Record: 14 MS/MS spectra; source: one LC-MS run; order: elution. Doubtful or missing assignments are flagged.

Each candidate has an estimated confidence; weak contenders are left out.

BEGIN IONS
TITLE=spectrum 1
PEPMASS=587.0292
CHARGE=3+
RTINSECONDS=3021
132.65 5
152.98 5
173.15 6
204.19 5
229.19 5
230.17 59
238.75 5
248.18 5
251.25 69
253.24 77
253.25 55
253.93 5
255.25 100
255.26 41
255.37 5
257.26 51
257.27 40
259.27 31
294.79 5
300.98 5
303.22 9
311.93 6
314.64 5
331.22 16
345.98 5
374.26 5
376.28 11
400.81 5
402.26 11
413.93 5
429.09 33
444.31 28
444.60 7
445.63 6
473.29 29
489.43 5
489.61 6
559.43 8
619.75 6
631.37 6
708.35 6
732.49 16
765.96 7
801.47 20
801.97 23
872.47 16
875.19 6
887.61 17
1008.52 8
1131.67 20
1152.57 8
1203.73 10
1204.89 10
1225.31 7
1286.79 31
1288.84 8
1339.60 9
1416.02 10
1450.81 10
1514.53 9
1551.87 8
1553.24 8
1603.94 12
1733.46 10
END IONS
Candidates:
1. [TMT6plex]-TAAPSTNPGK[TMT6plex]K[TMT6plex]: 65%
Explained peaks: 230.17: whole tag | 303.22: a1 | 331.22: b1 | 374.26: a2 | 376.28: y1 | 402.26: b2 | 444.31: y4²⁺ | 473.29: b3 | 872.47: b7 | 887.61: y4 | 1008.52: b9-H2O | 1286.79: y8

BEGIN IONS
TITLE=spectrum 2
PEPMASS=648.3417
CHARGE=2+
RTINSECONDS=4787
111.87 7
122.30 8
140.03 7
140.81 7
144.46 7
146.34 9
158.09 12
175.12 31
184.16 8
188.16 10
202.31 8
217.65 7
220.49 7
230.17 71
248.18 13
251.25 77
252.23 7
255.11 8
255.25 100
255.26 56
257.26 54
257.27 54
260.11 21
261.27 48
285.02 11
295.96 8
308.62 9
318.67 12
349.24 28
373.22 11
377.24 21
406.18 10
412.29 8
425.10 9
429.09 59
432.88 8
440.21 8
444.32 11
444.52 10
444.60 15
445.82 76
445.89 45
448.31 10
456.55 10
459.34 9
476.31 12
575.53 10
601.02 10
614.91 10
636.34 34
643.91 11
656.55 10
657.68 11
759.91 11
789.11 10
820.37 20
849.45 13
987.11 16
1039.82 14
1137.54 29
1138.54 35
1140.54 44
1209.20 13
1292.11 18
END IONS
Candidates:
1. [TMT6plex]-FVC[Carbamidomethyl]VGGSANR: 70%
Explained peaks: 158.09: y1-NH3 | 175.12: y1 | 230.17: whole tag | 349.24: a1 | 377.24: b1 | 448.31: a2 | 476.31: b2 | 636.34: b3 | 820.37: y8 | 849.45: b6

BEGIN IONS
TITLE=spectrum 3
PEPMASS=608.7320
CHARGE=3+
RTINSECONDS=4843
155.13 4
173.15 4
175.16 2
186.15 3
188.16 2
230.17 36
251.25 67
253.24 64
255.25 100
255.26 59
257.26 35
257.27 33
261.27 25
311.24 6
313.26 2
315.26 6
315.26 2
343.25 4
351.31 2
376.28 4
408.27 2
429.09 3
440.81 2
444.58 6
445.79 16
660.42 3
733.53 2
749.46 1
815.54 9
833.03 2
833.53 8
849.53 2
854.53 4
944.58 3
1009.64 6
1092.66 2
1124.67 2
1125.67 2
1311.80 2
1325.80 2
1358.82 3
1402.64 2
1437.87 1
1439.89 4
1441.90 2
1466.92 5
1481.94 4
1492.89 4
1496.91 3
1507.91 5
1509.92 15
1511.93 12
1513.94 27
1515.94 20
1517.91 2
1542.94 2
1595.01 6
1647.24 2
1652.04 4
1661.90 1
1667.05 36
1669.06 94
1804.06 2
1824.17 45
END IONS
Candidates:
1. [TMT6plex]-LK[TMT6plex]DEFK[TMT6plex]K[TMT6plex]: 90%
Cleavages seen: 6 of 6
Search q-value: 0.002
Explained peaks: 230.17: whole tag | 315.26: a1 | 343.25: b1 | 376.28: y1 | 408.27: b3²⁺ | 440.81: y3²⁺ | 733.53: y2 | 815.54: b3 | 944.58: b4 | 1009.64: y4 | 1124.67: y5 | 1125.67: y5 13C | 1481.94: y6 | 1824.17: parent

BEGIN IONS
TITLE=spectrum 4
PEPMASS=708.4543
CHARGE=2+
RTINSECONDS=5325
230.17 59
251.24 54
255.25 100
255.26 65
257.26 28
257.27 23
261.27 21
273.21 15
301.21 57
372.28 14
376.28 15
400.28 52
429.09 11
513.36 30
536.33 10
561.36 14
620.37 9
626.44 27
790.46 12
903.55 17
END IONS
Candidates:
1. [TMT6plex]-AVILTQGQK[TMT6plex]: 90%
Cleavages seen: 6 of 8
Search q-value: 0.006
Species: Cyprinodon variegatus
Explained peaks: 230.17: whole tag | 273.21: a1 | 301.21: b1 | 372.28: a2 | 376.28: y1 | 400.28: b2 | 513.36: b3 | 561.36: y3 | 626.44: b4 | 790.46: y5 | 903.55: y6

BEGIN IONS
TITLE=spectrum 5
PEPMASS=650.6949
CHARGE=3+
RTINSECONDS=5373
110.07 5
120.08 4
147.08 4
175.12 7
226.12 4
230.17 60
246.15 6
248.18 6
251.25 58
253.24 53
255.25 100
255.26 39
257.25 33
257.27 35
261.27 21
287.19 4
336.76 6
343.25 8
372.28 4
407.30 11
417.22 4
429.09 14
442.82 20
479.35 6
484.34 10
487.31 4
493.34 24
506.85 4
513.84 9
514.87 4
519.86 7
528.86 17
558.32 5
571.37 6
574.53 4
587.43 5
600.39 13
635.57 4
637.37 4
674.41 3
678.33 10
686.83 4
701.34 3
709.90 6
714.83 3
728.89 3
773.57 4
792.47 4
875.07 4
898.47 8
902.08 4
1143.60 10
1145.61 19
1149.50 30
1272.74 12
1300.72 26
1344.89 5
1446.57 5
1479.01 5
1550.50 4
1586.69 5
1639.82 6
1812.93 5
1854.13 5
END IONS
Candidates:
1. [TMT6plex]-ITK[TMT6plex]PGAMDFNNQR: 55%
Explained peaks: 120.08: imm. F | 175.12: y1 | 230.17: whole tag | 343.25: b1 | 417.22: y3 | 513.84: b6²⁺ | 678.33: y5 | 773.57: a3 | 1149.50: y10 | 1272.74: b8

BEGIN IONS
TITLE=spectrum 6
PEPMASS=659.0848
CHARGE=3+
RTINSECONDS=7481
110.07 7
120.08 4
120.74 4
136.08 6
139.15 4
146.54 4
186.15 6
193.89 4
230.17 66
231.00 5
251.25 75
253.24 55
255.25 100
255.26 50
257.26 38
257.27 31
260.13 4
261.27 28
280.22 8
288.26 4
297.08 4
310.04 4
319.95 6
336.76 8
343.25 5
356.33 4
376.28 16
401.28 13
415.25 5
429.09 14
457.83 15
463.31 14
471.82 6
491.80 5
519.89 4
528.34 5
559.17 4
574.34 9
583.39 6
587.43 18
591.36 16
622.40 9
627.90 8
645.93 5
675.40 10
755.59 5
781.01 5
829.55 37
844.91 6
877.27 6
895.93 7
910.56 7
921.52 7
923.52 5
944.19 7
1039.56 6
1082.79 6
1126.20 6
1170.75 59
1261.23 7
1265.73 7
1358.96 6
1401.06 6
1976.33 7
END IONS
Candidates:
1. [TMT6plex]-K[TMT6plex]IELLDTLQSK[TMT6plex]: 95%
Cleavages seen: 7 of 10
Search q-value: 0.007
Species: Cyprinodon variegatus
Explained peaks: 230.17: whole tag | 376.28: y1 | 463.31: y2 | 471.82: b4²⁺ | 574.34: y3-NH3 | 587.43: b1 | 591.36: y3 | 627.90: b7-NH3²⁺ | 829.55: b3 | 1170.75: b6

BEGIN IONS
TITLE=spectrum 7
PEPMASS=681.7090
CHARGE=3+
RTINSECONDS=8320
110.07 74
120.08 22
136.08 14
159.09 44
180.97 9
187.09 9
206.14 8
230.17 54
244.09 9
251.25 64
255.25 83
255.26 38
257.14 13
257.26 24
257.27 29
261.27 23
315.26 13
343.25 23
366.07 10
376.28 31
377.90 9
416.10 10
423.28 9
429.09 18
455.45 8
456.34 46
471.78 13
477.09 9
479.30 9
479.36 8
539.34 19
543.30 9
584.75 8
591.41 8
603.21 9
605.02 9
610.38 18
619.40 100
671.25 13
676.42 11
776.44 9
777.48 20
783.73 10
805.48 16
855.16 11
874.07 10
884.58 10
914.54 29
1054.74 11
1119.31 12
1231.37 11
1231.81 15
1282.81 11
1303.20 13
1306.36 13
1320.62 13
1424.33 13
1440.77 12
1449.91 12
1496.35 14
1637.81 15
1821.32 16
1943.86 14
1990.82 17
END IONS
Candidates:
1. [TMT6plex]-ILYWHFDQTAYK[TMT6plex]: 95%
Cleavages seen: 8 of 11
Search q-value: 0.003
Explained peaks: 110.07: imm. H | 120.08: imm. F | 136.08: imm. Y | 159.09: imm. W | 230.17: whole tag | 315.26: a1 | 343.25: b1 | 376.28: y1 | 456.34: b2 | 471.78: b5²⁺ | 539.34: y2 | 591.41: a3 | 610.38: y3 | 619.40: b3 | 805.48: b4

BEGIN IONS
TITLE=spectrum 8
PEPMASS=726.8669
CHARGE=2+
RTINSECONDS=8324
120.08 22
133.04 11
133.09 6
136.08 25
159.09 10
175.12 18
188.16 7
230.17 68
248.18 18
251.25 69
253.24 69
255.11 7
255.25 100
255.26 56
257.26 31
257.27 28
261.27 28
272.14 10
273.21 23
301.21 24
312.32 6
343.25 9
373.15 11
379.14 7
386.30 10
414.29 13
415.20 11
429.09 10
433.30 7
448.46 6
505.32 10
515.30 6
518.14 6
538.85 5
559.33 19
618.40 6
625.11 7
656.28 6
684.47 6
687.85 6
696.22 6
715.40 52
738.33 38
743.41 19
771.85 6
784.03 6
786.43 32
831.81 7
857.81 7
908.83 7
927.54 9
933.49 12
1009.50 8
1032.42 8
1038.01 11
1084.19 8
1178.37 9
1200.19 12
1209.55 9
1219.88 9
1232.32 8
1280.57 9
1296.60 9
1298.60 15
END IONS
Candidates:
1. [TMT6plex]-AIWDAFC[Carbamidomethyl]ANR: 90%
Cleavages seen: 5 of 9
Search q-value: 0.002
Explained peaks: 120.08: imm. F | 133.04: imm. C(cam) | 159.09: imm. W | 175.12: y1 | 230.17: whole tag | 272.14: y2-NH3 | 273.21: a1 | 301.21: b1 | 373.15: internal WDA | 379.14: internal AFC[Carbamidomethyl] | 386.30: a2 | 414.29: b2 | 415.20: internal IWD | 715.40: b4 | 738.33: y6 | 786.43: b5

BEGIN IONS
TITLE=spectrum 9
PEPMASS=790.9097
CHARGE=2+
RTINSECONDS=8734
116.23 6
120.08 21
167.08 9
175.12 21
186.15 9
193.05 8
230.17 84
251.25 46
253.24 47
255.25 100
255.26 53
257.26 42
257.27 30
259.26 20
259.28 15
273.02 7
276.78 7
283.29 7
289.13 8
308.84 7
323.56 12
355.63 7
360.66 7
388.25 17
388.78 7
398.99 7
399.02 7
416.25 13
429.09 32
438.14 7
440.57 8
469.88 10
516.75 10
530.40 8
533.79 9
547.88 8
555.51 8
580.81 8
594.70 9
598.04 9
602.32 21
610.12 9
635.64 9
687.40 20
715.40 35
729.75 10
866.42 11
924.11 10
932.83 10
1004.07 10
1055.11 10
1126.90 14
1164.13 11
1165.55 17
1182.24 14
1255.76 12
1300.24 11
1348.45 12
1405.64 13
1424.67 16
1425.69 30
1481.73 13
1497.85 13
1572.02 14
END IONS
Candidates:
1. [TMT6plex]-WEGLPSFTQMR: 60%
Explained peaks: 120.08: imm. F | 175.12: y1 | 230.17: whole tag | 289.13: y2-NH3 | 388.25: a1 | 416.25: b1 | 602.32: b3 | 687.40: a4 | 715.40: b4 | 866.42: y7

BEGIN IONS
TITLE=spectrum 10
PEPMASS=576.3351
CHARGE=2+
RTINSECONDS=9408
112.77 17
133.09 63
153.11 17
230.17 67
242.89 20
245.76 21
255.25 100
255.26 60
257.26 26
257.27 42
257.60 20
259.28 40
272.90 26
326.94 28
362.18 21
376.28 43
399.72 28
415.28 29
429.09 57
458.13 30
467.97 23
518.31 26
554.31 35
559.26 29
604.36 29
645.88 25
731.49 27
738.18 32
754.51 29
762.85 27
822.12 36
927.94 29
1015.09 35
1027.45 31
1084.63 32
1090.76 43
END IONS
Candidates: unidentified

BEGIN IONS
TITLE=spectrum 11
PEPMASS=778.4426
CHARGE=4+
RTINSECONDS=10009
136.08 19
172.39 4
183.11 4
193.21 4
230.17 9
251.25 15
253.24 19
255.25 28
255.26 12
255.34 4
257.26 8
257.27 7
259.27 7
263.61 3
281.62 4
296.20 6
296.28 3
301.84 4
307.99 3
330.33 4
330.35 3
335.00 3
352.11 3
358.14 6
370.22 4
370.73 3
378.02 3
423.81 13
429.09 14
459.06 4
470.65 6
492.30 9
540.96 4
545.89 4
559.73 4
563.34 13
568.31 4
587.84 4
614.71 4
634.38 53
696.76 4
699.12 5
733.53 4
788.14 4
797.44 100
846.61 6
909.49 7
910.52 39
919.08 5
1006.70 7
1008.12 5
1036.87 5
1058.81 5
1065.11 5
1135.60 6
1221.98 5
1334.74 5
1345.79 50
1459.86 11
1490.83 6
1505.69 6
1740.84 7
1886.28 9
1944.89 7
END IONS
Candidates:
1. [TMT6plex]-YVAAYLLSALGGNENPEASDIK[TMT6plex]K[TMT6plex]: 90%
Cleavages seen: 10 of 22
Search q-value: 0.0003
Species: Cyprinodon variegatus
Explained peaks: 136.08: imm. Y | 230.17: whole tag | 358.14: internal NEN | 423.81: y3²⁺ | 492.30: b2 | 563.34: b3 | 568.31: y11³⁺ | 634.38: b4 | 733.53: y2 | 797.44: b5 | 846.61: y3 | 910.52: b6 | 1345.79: y8 | 1459.86: y9

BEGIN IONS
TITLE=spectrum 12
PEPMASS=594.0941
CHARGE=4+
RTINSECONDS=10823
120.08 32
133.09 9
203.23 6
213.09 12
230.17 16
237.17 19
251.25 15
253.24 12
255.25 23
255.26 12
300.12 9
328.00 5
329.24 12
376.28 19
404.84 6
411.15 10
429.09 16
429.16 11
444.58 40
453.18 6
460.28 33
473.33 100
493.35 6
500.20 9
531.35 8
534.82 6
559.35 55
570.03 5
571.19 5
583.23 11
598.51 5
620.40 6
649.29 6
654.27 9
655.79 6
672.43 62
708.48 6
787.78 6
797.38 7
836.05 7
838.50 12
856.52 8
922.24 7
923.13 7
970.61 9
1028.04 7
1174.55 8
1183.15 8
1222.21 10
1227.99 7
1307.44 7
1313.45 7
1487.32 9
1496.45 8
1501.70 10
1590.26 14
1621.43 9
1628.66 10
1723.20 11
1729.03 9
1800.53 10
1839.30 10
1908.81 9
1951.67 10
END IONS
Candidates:
1. [TMT6plex]-VMVIPSLPDSEATALFPK[TMT6plex]: 90%
Cleavages seen: 8 of 17
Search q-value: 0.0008
Species: Cyprinodon variegatus
Explained peaks: 120.08: imm. F | 213.09: internal PD | 230.17: whole tag | 237.17: y2²⁺ | 300.12: internal PDS | 329.24: b1 | 376.28: y1 | 429.16: internal PDSE | 460.28: b2 | 473.33: y2 | 500.20: internal PDSEA | 531.35: a3 | 559.35: b3 | 620.40: y3 | 672.43: b4 | 838.50: b6-H2O | 856.52: b6

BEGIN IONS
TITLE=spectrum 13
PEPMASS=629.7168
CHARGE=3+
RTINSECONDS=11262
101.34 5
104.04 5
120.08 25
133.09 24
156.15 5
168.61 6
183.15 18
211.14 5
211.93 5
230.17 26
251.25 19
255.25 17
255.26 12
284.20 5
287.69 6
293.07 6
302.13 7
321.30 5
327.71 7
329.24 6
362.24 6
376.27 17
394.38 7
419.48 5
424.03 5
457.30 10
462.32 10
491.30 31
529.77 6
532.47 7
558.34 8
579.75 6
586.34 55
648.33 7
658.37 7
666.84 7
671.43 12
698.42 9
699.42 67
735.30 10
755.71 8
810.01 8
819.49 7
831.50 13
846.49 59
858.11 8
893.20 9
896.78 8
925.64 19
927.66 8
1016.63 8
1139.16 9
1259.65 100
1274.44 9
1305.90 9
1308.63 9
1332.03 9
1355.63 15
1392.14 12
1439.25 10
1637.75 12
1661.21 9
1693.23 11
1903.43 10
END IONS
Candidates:
1. [TMT6plex]-VQELFPLLNIDK[TMT6plex]: 99%
Cleavages seen: 8 of 11
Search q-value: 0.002
Explained peaks: 120.08: imm. F | 230.17: whole tag | 329.24: b1 | 376.27: y1 | 457.30: b2 | 491.30: y2 | 558.34: a3 | 586.34: b3 | 671.43: a4 | 699.42: b4 | 831.50: y5 | 846.49: b5

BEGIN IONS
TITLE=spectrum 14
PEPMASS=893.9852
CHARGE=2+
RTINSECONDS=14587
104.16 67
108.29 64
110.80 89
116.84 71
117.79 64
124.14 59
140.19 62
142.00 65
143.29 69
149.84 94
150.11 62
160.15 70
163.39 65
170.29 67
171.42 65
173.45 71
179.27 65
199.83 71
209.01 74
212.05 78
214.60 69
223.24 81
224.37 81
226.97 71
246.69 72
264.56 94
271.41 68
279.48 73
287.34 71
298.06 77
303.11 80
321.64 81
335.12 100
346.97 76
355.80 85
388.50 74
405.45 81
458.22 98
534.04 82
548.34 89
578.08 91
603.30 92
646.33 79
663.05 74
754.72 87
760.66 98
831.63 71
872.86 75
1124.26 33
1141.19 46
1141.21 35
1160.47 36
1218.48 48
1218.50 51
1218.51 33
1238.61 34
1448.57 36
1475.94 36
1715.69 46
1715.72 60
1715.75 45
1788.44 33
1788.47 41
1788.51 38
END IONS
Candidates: unassigned

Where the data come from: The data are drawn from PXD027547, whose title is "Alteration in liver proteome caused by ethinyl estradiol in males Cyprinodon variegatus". Taxonomy: Cyprinodon variegatus. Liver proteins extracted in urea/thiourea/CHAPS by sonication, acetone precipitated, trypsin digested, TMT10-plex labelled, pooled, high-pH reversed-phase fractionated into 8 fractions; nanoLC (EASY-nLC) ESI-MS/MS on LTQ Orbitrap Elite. The sample: run type: fraction series; material: liver; sex: male; TMT mix: 5 ethinyl estradiol 100 ng/L pools and 5 solvent control (DMSO) pools; time: 7 days exposure. Peptides were produced with trypsin as the protease. Run on LTQ Orbitrap Elite.